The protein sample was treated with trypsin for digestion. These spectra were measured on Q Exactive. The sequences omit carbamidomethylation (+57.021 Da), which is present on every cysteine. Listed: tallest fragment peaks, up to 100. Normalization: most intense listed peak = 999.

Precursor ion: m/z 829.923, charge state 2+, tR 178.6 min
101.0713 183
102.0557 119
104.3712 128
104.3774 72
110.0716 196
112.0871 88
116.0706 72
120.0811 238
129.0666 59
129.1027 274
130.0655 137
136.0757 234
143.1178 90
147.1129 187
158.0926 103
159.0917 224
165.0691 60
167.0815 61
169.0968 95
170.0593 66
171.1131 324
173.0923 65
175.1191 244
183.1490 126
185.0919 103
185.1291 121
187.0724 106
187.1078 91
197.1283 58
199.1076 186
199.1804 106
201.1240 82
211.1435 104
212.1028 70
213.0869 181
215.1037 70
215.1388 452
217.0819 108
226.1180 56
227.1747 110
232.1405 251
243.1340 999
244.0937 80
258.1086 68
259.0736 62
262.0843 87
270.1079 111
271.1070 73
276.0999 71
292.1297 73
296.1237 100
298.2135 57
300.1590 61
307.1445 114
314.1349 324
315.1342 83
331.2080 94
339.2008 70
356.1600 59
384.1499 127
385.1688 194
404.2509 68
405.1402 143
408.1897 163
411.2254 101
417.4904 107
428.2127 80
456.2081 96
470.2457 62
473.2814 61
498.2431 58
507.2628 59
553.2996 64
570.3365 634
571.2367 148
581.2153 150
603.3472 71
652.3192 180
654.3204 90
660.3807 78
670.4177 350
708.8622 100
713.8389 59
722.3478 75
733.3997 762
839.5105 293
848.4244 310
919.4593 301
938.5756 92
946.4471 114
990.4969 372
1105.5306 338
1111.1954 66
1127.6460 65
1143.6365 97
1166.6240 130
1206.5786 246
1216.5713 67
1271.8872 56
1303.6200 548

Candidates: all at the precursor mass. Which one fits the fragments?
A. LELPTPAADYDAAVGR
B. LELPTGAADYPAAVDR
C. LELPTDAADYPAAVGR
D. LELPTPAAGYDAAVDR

Answer: C

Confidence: secure
Fragment ions: 175.1191 y1, 232.1405 y2, 331.2080 y3, 473.2814 y5, 570.3365 y6, 733.3997 y7, 848.4244 y8, 919.4593 y9, 990.4969 y10, 1105.5306 y11, 1206.5786 y12, 1303.6200 y13, 652.3192 y13 2+, 708.8622 y14 2+, 243.1340 b2, 158.0926 y1-NH3, 553.2996 y6-NH3, 215.1388 a2, 143.1178 AV-CO internal, 169.0968 PA internal, 171.1131 AV internal, 183.1490 LP-CO internal, 187.0724 DA internal, 199.1076 PT internal, 211.1435 LP internal, 217.0819 TD internal, 258.1086 DAA internal, 296.1237 PTD-H2O internal, 314.1349 PTD internal, 339.2008 PAAV internal, 385.1688 PTDA internal, 456.2081 PTDAA internal, 571.2367 PTDAAD internal, 102.0557 Imm-E, 112.0871 Imm-R-NH3, 136.0757 Imm-Y